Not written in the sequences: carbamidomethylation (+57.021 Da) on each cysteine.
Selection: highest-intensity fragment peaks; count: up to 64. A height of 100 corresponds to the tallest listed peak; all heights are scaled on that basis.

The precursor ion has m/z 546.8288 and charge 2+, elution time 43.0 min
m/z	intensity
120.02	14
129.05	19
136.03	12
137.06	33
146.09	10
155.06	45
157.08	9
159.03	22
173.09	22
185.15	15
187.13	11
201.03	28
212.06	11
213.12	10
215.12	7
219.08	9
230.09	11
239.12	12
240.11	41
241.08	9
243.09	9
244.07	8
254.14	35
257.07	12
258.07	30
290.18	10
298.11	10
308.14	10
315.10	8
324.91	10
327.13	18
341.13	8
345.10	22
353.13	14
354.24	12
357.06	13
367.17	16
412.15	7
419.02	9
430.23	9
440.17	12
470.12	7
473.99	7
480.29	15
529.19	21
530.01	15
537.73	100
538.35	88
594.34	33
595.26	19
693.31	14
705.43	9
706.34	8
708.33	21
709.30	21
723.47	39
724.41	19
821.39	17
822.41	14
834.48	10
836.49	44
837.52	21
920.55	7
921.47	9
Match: QQLENLLVK[Label:13C(6)15N(2)], 99%
Modified residues: a heavy SILAC label on K9 | Formula: C42[13C]6H85N11[15N]2O15 | Precursor error: +0.0 ppm | Cleavages seen: 7 of 8 | Source protein: Eukaryotic translation initiation factor 3 subunit A (RPG1, P38249) | Neutral mass: 1091.643 Da
Assigned peaks:
120.02	14	unknown
129.05	19	unknown
136.03	12	unknown
137.06	33	y1-H2O
146.09	10	unknown
155.06	45	y1
157.08	9	unknown
159.03	22	unknown
173.09	22	unknown
185.15	15	unknown
187.13	11	unknown
201.03	28	unknown
212.06	11	unknown
213.12	10	unknown
215.12	7	unknown
219.08	9	unknown
230.09	11	unknown
239.12	12	b2-H2O
240.11	41	b2-NH3
241.08	9	unknown
243.09	9	unknown
244.07	8	unknown
254.14	35	y2
257.07	12	b2
258.07	30	unknown
290.18	10	unknown
298.11	10	unknown
308.14	10	unknown
315.10	8	unknown
324.91	10	unknown
327.13	18	unknown
341.13	8	unknown
345.10	22	unknown
353.13	14	b3-NH3
354.24	12	unknown
357.06	13	unknown
367.17	16	y3
412.15	7	unknown
419.02	9	unknown
430.23	9	unknown
440.17	12	unknown
470.12	7	unknown
473.99	7	y8-H2O^2+
480.29	15	y4
529.19	21	unknown
530.01	15	unknown
537.73	100	precursor-H2O^2+
538.35	88	unknown
594.34	33	y5
595.26	19	unknown
693.31	14	unknown
705.43	9	y6-H2O
706.34	8	unknown
708.33	21	b6-H2O
709.30	21	b6-NH3
723.47	39	y6
724.41	19	y6 M+1
821.39	17	b7-H2O
822.41	14	unknown
834.48	10	unknown
836.49	44	y7
837.52	21	y7 M+1
920.55	7	b8-H2O
921.47	9	b8-NH3

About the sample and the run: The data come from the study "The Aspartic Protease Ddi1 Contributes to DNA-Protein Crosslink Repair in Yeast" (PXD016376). Organism: Saccharomyces cerevisiae. The study asks whether the conserved aspartic protease Ddi1 helps repair DNA-protein crosslinks in budding yeast. Chromatin from yeast lacking WSS1 and DDI1, complemented with either wild-type DDI1 or the protease-dead ddi1-D220A and treated with hydroxyurea, was compared by SILAC proteomics. Sample details: material: chromatin fraction. enzyme=trypsin. Mass spectrometer: Orbitrap Fusion. Fragmentation method: HCD. The fragment scans are low resolution (about ±0.5 m/z).